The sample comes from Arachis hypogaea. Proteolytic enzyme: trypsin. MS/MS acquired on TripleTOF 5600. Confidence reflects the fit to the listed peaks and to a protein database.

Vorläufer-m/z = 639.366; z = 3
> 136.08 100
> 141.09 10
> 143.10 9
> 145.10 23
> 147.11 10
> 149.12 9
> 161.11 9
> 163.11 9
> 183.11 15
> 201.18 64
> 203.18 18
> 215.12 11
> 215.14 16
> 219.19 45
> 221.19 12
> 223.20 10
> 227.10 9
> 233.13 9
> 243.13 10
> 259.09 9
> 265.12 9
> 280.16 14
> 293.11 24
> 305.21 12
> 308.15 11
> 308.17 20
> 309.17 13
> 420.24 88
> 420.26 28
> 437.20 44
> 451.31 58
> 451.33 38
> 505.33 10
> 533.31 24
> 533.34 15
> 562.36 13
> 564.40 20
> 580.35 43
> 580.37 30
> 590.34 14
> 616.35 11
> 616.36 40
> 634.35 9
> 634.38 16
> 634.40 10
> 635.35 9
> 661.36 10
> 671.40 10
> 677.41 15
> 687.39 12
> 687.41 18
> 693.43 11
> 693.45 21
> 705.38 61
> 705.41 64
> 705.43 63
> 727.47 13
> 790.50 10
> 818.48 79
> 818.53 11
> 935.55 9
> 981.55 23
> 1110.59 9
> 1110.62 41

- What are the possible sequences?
  #1 [iTRAQ8plex]-DLTAIYEILEK[iTRAQ8plex], probability 99%

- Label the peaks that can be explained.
  y1 451.33, y3 693.45, b1 420.24, b3 634.38, b4 705.41, b5 818.48, b6 981.55, b7 1110.59, y2-18 562.36, b3-18 616.36, b4-18 687.39, a2 505.33, a5 790.50, immonium Y 136.08

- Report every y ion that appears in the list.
  y1 and y3.

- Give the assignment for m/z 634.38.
  mz=634.38; ion=b3; description=the first 3 residues (DLT), charge 1+

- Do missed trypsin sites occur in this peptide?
  Missed cleavages: none.

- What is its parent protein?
  non-specific serine/threonine protein kinase (Ahy_A08g039125, A0A445BVR8), residues 387 to 397; it is shared, with other genes numbering 1.